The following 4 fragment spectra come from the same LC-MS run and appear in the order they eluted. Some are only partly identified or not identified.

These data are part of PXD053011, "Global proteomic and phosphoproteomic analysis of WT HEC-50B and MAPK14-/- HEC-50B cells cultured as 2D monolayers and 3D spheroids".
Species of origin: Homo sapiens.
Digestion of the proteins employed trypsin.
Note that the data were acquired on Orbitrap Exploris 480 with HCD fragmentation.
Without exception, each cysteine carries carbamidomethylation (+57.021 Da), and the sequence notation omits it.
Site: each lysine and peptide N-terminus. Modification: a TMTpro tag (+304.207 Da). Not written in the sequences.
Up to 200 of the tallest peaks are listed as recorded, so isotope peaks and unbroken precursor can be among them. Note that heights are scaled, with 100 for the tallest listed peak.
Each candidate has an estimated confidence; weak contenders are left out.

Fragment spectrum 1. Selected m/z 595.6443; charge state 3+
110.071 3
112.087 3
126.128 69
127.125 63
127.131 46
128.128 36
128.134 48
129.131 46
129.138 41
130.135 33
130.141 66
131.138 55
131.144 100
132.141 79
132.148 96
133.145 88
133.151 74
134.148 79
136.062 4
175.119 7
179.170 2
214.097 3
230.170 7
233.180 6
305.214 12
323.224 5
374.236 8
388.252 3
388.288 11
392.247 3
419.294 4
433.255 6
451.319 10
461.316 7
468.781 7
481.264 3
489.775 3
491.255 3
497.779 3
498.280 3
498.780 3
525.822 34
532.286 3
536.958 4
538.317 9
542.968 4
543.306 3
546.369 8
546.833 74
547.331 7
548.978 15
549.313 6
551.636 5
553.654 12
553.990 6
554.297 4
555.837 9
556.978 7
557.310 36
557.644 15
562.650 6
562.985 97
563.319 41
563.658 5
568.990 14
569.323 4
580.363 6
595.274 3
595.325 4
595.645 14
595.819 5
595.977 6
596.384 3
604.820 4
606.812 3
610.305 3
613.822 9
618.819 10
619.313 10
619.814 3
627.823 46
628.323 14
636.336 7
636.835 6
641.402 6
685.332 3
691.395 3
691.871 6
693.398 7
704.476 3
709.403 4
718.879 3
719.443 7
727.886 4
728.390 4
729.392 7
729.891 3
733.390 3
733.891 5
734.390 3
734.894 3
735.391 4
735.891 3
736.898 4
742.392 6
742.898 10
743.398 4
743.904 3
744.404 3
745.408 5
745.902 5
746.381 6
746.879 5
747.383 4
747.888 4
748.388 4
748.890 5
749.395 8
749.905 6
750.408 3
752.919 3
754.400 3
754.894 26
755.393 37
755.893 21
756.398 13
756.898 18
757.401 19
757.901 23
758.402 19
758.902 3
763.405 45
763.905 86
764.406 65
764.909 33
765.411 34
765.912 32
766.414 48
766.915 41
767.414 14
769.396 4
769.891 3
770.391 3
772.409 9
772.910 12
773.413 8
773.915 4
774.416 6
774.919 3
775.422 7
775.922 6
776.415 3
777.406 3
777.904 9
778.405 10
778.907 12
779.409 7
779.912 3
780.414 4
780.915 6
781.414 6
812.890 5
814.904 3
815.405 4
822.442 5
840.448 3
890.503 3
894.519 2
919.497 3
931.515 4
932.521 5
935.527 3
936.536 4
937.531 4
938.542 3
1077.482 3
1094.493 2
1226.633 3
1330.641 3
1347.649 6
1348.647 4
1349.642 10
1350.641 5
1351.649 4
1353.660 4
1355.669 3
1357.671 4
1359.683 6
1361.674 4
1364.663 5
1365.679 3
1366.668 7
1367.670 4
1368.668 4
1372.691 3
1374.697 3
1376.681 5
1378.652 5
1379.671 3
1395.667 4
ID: RYS(+79.97)EREEK
Match confidence: 99%
Calculated mass: 1783.9115 Da | Bonds covered: 6 of 7 | Source protein: F-box only protein 38 (FBXO38, Q6PIJ6) | Neutral mass: 1783.911 Da
Fragment assignments:
reporter ion 131.144
parent-98^3+ 562.985
reporter ion 132.148
reporter ion 133.145
reporter ion 134.148
reporter ion 132.141
reporter ion 133.151
reporter ion 126.128
reporter ion 130.141
reporter ion 127.125
reporter ion 131.138
reporter ion 128.134
reporter ion 127.131
reporter ion 129.131
parent-98^3+ isotope 563.319
reporter ion 129.138
reporter ion 128.128
reporter ion 130.135
parent^3+ 595.645
cleaved tag 305.214
b7-98^2+ 618.819
y1 451.319
y7-98^2+ 613.822
b3-98 693.398
b1 461.316
parent^3+ isotope 595.977
y2 580.363
y4^2+ 433.255
b4-98 822.442
parent-98^3+ 2nd isotope 563.658
y3 709.403
b6-98^2+ 554.297
b5-98^2+ 489.775
imm(R-17) 112.087
y6-98^2+ 532.286
y3-18 691.395
y5^2+ 497.779
y7-98 1226.633
y5^2+ isotope 498.280
y5^2+ 2nd isotope 498.780

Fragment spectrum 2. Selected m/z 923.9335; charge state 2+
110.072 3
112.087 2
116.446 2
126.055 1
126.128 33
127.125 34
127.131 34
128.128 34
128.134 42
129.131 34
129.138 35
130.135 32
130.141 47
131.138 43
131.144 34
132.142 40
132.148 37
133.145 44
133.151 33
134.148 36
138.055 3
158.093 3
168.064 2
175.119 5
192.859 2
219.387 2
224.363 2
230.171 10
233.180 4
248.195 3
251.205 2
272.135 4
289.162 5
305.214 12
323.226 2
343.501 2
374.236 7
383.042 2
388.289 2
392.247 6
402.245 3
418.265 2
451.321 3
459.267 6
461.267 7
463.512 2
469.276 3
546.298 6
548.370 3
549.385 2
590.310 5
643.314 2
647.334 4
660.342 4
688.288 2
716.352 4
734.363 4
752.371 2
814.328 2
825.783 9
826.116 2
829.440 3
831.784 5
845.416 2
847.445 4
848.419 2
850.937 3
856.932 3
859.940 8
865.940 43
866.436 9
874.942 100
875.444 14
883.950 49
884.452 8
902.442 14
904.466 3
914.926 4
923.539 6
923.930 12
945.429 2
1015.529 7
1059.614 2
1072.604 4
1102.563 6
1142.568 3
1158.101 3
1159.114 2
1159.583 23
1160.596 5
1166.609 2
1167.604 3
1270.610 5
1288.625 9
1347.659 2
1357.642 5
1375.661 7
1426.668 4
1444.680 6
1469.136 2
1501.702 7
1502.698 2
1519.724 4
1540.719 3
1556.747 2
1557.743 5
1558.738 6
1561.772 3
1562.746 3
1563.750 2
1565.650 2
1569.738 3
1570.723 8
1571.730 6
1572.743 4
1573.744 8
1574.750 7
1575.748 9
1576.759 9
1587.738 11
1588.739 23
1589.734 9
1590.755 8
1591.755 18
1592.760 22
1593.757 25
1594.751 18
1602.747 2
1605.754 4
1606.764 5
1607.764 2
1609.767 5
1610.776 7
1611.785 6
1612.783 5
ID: SS(+79.97)EGSLGGQNSGIGGR
Match confidence: 75%
Close rivals: S(+79.97)SEGSLGGQNSGIGGR [25%]
Localization is not certain.
Source protein: LIM domain-containing protein 1 (LIMD1, Q9UGP4) | Neutral mass: 1845.852 Da
Fragment assignments for the first candidate:
parent-98^2+ 874.942
reporter ion 130.141
reporter ion 133.145
reporter ion 131.138
reporter ion 128.134
reporter ion 132.142
reporter ion 132.148
reporter ion 134.148
reporter ion 129.138
reporter ion 129.131
reporter ion 127.131
reporter ion 127.125
reporter ion 128.128
reporter ion 131.144
reporter ion 126.128
reporter ion 133.151
reporter ion 130.135
y13 1159.583
y10 902.442
parent-98^2+ isotope 875.444
cleaved tag 305.214
parent^2+ 923.930
y14 1288.625
b2-98 461.267
y11 1015.529
y12 1102.563
y6 546.298
b1 392.247
y5 459.267
y1 175.119
b3-98 590.310
y3 289.162
y13 isotope 1160.596
y15-98 1357.642
y14-18 1270.610
b5-98 734.363
parent-18^2+ 914.926
y3-17 272.135
b4-98 647.334
y7 660.342
b6-98 847.445
y1-17 158.093
b7-98 904.466
y4 402.245
imm(R-17) 112.087
b3 688.288
y9 845.416
b6 945.429
y7-17 643.314
b5-18 814.328

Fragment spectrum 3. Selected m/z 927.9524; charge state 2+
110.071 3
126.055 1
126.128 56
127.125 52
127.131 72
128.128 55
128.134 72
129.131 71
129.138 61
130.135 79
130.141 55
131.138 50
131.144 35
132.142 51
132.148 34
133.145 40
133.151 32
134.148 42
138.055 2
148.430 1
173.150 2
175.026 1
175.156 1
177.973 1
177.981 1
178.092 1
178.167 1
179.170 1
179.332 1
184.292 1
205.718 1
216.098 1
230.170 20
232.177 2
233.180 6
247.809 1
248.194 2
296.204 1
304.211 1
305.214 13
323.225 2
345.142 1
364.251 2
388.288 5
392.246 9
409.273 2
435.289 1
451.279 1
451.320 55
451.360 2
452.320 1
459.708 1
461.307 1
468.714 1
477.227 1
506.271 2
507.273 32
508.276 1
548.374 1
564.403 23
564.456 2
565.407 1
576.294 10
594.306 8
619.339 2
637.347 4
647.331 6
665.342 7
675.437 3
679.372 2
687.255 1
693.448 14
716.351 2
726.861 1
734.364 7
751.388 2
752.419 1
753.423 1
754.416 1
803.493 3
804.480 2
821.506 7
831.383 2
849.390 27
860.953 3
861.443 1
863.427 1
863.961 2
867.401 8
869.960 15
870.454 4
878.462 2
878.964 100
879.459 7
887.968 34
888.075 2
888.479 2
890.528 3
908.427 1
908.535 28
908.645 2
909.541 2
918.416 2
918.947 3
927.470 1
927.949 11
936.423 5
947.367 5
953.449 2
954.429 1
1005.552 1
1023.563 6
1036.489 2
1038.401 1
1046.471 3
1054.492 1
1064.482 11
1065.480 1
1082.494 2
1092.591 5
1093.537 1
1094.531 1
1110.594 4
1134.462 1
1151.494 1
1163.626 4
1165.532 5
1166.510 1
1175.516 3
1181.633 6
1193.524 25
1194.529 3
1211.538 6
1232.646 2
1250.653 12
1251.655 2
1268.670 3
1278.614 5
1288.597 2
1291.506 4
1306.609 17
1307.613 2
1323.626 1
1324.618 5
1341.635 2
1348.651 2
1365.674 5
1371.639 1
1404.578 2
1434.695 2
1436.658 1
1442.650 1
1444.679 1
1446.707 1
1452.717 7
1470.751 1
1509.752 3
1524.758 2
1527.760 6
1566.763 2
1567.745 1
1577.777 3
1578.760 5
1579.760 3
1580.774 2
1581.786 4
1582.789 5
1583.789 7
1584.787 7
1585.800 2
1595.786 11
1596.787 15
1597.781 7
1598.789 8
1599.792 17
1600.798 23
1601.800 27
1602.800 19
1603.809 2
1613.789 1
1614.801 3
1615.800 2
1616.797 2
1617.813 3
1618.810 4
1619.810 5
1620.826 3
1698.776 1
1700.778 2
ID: SDSAS(+79.97)DSQEIK
Match confidence: 90%
Close rivals: SDS(+79.97)ASDSQEIK [10%]
Localization is not certain.
Calculated mass: 1853.8905 Da | Bonds covered: 10 of 10 | Source protein: Glycylpeptide N-tetradecanoyltransferase 2 (NMT2, O60551) | Neutral mass: 1853.890 Da
Fragment assignments for the first candidate:
parent-98^2+ 878.964
reporter ion 130.135
reporter ion 128.134
reporter ion 127.131
reporter ion 129.131
reporter ion 129.138
reporter ion 126.128
reporter ion 128.128
reporter ion 130.141
y1 451.320
reporter ion 127.125
reporter ion 132.142
reporter ion 131.138
reporter ion 134.148
reporter ion 133.145
reporter ion 131.144
reporter ion 132.148
reporter ion 133.151
b2 507.273
y5 908.535
b6-98 849.390
b9-98 1193.524
y2 564.403
b10-98 1306.609
y3 693.448
cleaved tag 305.214
y9-98 1250.653
parent^2+ 927.949
b8-98 1064.482
b3-18 576.294
b1 392.246
b3 594.306
b5-98 734.364
b4 665.342
parent-98^2+ isotope 879.459
y4 821.506
y6 1023.563
b4-18 647.331
b7-98 936.423
y10-98 1365.674
b6 947.367
y7-98 1092.591
b9 1291.506
a4 637.347
y8-98 1163.626
y3-18 675.437
b9-98 isotope 1194.529
y5-18 890.528
parent-18^2+ 918.947
y4-18 803.493
y4-17 804.480
b10 1404.578
y5 isotope 909.541
b10-98 isotope 1307.613
a1 364.251
y9-98 isotope 1251.655
y1 isotope 452.320
y6-18 1005.552
internal SQ 216.098
b8-98 isotope 1065.480
y2 isotope 565.407
b2 isotope 508.276
internal SQE 345.142

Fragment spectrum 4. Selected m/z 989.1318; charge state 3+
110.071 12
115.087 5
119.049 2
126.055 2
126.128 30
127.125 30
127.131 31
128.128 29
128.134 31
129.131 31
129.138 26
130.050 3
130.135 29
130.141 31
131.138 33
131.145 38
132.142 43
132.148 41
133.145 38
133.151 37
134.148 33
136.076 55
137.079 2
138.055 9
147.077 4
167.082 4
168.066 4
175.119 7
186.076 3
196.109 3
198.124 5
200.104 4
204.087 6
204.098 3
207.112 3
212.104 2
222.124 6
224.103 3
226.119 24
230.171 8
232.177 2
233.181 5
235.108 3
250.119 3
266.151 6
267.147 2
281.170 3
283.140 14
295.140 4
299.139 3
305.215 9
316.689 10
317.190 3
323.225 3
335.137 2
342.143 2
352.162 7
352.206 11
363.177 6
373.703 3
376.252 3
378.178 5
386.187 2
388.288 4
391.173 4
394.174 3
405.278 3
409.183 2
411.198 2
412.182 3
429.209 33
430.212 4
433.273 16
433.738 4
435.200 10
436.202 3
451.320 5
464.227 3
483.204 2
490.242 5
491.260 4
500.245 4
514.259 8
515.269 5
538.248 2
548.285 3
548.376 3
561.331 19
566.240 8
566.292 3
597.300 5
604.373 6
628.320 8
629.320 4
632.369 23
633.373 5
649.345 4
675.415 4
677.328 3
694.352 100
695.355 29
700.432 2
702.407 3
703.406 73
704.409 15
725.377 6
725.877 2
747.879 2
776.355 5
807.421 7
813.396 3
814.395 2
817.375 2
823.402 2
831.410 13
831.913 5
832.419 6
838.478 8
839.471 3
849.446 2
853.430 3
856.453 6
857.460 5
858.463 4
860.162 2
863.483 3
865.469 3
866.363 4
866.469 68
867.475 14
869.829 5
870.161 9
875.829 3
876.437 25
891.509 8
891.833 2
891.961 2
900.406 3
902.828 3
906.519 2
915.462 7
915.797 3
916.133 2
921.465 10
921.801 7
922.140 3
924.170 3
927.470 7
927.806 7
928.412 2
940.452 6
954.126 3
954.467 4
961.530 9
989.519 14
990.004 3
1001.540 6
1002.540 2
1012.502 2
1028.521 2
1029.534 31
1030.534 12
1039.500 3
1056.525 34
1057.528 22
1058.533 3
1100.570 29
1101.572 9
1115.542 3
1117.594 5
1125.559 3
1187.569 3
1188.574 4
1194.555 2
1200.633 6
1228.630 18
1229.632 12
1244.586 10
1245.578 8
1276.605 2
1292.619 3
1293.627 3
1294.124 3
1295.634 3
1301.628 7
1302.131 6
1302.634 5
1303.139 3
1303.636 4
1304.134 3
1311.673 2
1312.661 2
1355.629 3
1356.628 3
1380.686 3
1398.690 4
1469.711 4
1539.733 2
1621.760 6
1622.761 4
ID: QQAAYYAQTS(+79.97)PQGMPQHPPAPQGQ
Match confidence: 80%
Close rivals: QQAAYYAQT(+79.97)SPQGMPQHPPAPQGQ [10%]
Localization is not certain.
Source protein: Far upstream element-binding protein 1 (FUBP1, Q96AE4) | Neutral mass: 2964.374 Da
Fragment assignments for the first candidate:
y7 694.352
b4 703.406
b5 866.469
imm(Y) 136.076
reporter ion 132.142
reporter ion 132.148
reporter ion 133.145
reporter ion 131.145
reporter ion 133.151
y10 1056.525
y4 429.209
reporter ion 131.138
reporter ion 134.148
reporter ion 129.131
reporter ion 128.134
reporter ion 130.141
b6 1029.534
reporter ion 127.131
reporter ion 127.125
reporter ion 126.128
reporter ion 130.135
reporter ion 128.128
b7 1100.570
y7 isotope 695.355
reporter ion 129.138
internal PQ 226.119
b3 632.369
y10 isotope 1057.528
b2 561.331
b8 1228.630
b1 433.273
b4 isotope 704.409
internal PQG 283.140
b5 isotope 867.475
y8 831.410
b6 isotope 1030.534
b8 isotope 1229.632
imm(H) 110.071
y12 1244.586
cleaved tag 305.215
b7 isotope 1101.572
a5 838.478
internal PQHPPA 628.320
a6 1001.540
internal PPA 266.151
a3 604.373
a8 1200.633
y8 isotope 832.419
internal PQH 363.177
b3 isotope 633.373
y6 597.300
internal PQ-28 198.124
internal PPAPQ 491.260
b10-98 1398.690
y11 isotope 1188.574
internal PQHPPA isotope 629.320
a4 675.415
y5 500.245
y4 isotope 430.212
internal QA 200.104
y1 147.077
y7-17 677.328
y4-17 412.182
y11 1187.569
internal AY-28 207.112
internal AY 235.108
y10 2nd isotope 1058.533
internal PPAPQG 548.285
a1 405.278
y2 204.098
y10-17 1039.500
y13-17 isotope 1356.628
y13-17 1355.629
b6-17 1012.502
b9-17 1312.661
b9-18 1311.673
b5-17 849.446
imm(Y) isotope 137.079
a6 isotope 1002.540
y4-18 411.198